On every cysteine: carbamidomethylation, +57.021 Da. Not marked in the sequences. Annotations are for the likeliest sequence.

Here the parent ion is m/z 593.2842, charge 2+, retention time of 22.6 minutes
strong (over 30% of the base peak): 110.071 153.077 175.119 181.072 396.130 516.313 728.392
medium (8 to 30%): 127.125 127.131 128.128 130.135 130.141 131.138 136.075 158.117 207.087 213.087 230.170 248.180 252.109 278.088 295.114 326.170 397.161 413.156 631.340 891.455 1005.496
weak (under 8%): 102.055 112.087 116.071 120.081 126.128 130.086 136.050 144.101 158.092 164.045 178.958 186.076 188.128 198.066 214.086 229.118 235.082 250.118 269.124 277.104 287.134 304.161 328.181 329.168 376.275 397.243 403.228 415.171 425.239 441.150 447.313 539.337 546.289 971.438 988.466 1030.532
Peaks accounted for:
b1	181.072
imm H	110.071
y6	728.392
y1	175.119
y4	516.313
a1	153.077
b2-NH3	278.088
y8	1005.496
b2	295.114
y7	891.455
int PDL	326.170
int PD	213.087
y5	631.340
imm Y	136.075
y2	304.161
y8-NH3	988.466
int PDLV	425.239
y1-NH3	158.092
int DL	229.118
imm R-NH3	112.087
imm E	102.055
b3-NH3	441.150
y2-NH3	287.134
y3	403.228
b2-H2O	277.104
Potential peptides:
1) [+43.0058]-HNYPDLVER 0.99
Mass error: -3.0 ppm
Explained intensity: 63%
Bond coverage: 8 of 8
Observed mass: 1184.554 Da
Residues the ladder does not order: none

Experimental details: Species sampled: Homo sapiens. FASP tryptic digestion, TMT-10plex labelling, pooled and separated by HiRIEF isoelectric focusing (IPG strips), fractions run on nano C18 LC with Q Exactive, HCD MS/MS top 5. Sample conditions: strain: U1810; material: lung cancer cell line cells; time: 32 h after transfection; method: TMT-10plex, HiRIEF, Q Exactive. Protein digestion was performed with trypsin. Fragmentation used: HCD.